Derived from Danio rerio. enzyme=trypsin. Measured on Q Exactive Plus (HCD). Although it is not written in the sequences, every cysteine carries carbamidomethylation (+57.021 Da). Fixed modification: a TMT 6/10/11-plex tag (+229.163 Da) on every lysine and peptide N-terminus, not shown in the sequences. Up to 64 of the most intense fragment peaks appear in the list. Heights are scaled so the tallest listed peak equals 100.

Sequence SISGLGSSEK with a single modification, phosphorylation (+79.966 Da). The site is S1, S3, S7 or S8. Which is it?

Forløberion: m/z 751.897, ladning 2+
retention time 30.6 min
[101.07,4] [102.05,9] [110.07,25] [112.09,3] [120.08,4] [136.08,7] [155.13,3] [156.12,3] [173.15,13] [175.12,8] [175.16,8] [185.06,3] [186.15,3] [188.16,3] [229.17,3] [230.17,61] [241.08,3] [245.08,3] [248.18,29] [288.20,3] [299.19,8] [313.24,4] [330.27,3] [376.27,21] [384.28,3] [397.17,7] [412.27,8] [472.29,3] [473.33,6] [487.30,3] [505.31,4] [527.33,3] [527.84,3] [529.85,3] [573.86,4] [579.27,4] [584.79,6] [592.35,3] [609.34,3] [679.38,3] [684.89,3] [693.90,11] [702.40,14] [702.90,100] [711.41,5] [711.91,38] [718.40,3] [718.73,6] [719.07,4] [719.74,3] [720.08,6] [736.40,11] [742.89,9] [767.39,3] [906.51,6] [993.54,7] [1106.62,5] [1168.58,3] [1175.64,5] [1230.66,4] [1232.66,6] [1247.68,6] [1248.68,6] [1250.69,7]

The site of modification is S1; the peptide is S[+79.9663]ISGLGSSEK. The assignment to S1 agrees with b1 at 397.17, y8 at 993.54 and y9 at 1106.62, while the assignment to S3 does not. Putting the modification on S1 matches b1 at 397.17, y5 at 736.40 and y8 at 993.54; putting it on S7 does not. Checked against b1 at 397.17, y5 at 736.40 and y8 at 993.54: S1 fits, no fit for S8.

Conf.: 0.99
Peaks accounted for: 376.27 is y1, 505.31 is y2, 592.35 is y3, 679.38 is y4, 736.40 is y5, 906.51 is y7, 993.54 is y8, 1106.62 is y9, 397.17 is b1, 767.39 is b5, 487.30 is y2-18, 412.27 is b2-98, 579.27 is b3-18, 702.90 is precursor-98^2, 742.89 is precursor-18^2, 102.05 is Imm-E, 230.17 is cleaved tag